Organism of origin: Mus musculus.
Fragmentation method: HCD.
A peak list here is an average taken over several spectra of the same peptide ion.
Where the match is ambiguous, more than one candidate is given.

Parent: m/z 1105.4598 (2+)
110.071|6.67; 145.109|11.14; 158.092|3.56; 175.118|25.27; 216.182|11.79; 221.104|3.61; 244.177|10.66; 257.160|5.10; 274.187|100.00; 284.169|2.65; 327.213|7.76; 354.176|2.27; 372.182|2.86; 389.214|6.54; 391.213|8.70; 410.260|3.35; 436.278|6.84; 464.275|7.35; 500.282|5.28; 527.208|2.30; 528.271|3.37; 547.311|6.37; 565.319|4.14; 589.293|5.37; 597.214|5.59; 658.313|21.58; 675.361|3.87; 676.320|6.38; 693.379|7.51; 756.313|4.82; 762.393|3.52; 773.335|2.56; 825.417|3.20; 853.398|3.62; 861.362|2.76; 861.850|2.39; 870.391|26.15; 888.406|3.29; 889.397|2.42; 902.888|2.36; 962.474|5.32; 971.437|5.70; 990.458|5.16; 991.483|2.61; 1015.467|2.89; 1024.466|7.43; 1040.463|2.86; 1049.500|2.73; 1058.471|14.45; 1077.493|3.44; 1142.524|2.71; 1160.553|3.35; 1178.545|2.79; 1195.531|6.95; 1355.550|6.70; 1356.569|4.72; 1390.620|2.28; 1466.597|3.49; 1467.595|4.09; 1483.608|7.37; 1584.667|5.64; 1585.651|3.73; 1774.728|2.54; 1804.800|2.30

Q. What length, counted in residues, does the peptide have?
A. Peptide length = 17 residues.

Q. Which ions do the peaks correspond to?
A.
y1 175.118
y2 274.187
y3 389.214
y5 589.293
b1 244.177
b2 391.213
b3 528.271
y1-NH3 158.092
y2-NH3 257.160
y6-H3PO4 658.313
y7-H3PO4 773.335
y8-H3PO4 870.391
y9-H3PO4 971.437
y10-H3PO4 1058.471
y11-H3PO4 1195.531
y13-H3PO4 1483.608
y14-H3PO4 1584.667
y15-H3PO4^2+ 861.362
b2-CH4SO 327.213
b3-CH4SO 464.275
b4-CH4SO 565.319
b5-CH4SO 693.379
b6-CH4SO 853.398
b7-CH4SO 990.458
b8-CH4SO 1077.493
b9-CH4SO 1178.545
b11-CH4SO 1390.620
a1 216.182
a3 500.282
internal-HTQC(cam) 527.208
imm. H 110.071
intact tag 145.109
y15-H3PO4^2+ isotope 861.850
y14-H3PO4 isotope 1585.651

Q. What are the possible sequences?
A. {"(itraq4)-VM(ox)HTQC(cam)HSTPDS(ph)AEDVR": "highly likely, 90%", "(itraq4)-VM(ox)HTQC(cam)HST(ph)PDSAEDVR": "less likely, 5%"}
These differ only in where the modification sits.

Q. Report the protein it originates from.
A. Alpha-2-HS-glycoprotein (Ahsg, P29699), residues 127 to 143.

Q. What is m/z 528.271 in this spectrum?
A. m/z 528.271, ion b3, the first 3 residues (VMH), charge 1+.